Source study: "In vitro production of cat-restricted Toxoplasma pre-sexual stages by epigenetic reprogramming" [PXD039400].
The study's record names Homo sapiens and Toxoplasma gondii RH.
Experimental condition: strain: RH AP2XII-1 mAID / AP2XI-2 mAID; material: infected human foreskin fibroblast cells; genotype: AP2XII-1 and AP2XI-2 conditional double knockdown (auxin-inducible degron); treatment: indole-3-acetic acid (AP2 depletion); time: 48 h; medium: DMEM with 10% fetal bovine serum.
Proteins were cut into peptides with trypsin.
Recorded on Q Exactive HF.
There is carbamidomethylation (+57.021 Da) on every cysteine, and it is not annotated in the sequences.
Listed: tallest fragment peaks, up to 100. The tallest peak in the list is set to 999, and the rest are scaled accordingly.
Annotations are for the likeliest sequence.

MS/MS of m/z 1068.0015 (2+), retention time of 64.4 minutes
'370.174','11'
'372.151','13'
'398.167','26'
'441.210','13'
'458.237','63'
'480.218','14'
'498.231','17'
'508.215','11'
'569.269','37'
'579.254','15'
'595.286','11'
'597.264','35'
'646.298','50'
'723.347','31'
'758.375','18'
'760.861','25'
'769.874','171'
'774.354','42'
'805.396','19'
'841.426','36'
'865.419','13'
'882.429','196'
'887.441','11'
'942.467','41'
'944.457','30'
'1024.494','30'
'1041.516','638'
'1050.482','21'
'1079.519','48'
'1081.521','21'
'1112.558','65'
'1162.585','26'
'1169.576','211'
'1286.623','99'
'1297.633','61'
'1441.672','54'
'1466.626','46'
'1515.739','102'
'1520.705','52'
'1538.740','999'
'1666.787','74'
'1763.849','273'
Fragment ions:
458.237 → y4
646.298 → y6 +GM
774.354 → y7 +Q
887.441 → y8 +L
944.457 → y9 +G
1041.516 → y10 +P
1112.558 → y11 +A
1169.576 → y12 +G
1297.633 → y13 +Q
1538.740 → y16 +PGS
769.874 → y16 2+
805.396 → y17 2+ +A
1666.787 → y18 +G
1763.849 → y19 +P
882.429 → y19 2+
372.151 → b5
597.264 → b8 +PGA
441.210 → y4-NH3
1024.494 → y10-NH3
760.861 → y16-H2O 2+
508.215 → b7-H2O
579.254 → b8-H2O
569.269 → a8
370.174 → internal PGSQ
498.231 → internal PGSQGA
Leading candidate: GDAGAPGAPGSQGAPGLQGMPGER 99%
Modifications: none; Elemental formula: C87H139N29O32S; Calculated monoisotopic mass: 2133.9862 Da; Mass error: +1.1 ppm; Share of listed intensity explained: 82%; Bonds covered: 13 of 23; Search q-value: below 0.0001; Protein's organism: Homo sapiens; Observed mass: 2133.988 Da; Residues the ladder does not order: G1-A5, P9-S11, G19-M20, P21-R24